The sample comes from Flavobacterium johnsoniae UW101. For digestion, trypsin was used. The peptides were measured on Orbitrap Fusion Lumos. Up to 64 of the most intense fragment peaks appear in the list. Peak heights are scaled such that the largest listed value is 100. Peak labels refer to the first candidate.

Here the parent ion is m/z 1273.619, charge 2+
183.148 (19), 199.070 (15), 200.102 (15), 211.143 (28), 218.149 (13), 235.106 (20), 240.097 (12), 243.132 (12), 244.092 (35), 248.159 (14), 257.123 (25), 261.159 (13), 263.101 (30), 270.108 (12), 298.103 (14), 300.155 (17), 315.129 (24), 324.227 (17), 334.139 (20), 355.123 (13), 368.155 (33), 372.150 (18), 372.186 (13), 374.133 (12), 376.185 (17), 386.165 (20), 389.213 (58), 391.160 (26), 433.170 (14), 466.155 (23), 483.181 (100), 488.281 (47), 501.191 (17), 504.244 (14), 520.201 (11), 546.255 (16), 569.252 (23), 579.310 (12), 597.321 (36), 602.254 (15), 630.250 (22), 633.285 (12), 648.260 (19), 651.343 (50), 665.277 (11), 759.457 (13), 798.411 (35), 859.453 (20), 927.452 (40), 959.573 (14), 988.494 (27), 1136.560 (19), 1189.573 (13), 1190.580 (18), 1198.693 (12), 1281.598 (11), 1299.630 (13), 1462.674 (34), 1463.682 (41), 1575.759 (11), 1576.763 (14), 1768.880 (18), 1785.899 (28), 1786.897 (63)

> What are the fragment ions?
483.181 [b5-H2O]; 389.213 [y4]; 651.343 [y6]; 488.281 [y5]; 1463.682 [y13 13C]; 927.452 [y8]; 597.321 [internal PLLGTD]; 244.092 [internal QD]; 798.411 [y7]; 1462.674 [y13]; 368.155 [b4-H2O]; 263.101 [internal DF]; 1785.899 [y16]; 211.143 [internal LP]; 391.160 [internal QDF]; 257.123 [internal GAQ]; 315.129 [internal AQD]; 630.250 [b6-H2O]; 235.106 [internal DF-CO]; 386.165 [b4]; 183.148 [internal LP-CO]; 648.260 [b6]; 1136.560 [y20-NH3++]; 1768.880 [y16-NH3]; 1190.580 [y10 13C]; 372.150 [internal GAQD]; 376.185 [internal DFL]; 501.191 [b5]; 324.227 [internal LPL]; 200.102 [internal AQ]; 1576.763 [y14 13C]; 504.244 [internal QDFL]; 372.186 [y4-NH3]; 261.159 [internal FL]; 218.149 [y2]; 1189.573 [y10]; 240.097 [b3-H2O]; 1575.759 [y14]

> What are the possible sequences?
EGAQDFLPLLGTDYVEFYVGNAK - almost certain

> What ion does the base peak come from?
The ion b5-H2O gives the peak at m/z 483.181; it corresponds to the first 5 residues (EGAQD), charge 1+ after loss of water.

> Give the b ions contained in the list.
b4, b5 and b6.

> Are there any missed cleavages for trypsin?
None were missed.

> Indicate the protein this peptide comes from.
4-hydroxyphenylpyruvate dioxygenase (Fjoh_0729, A5FM06), residues 17 to 39.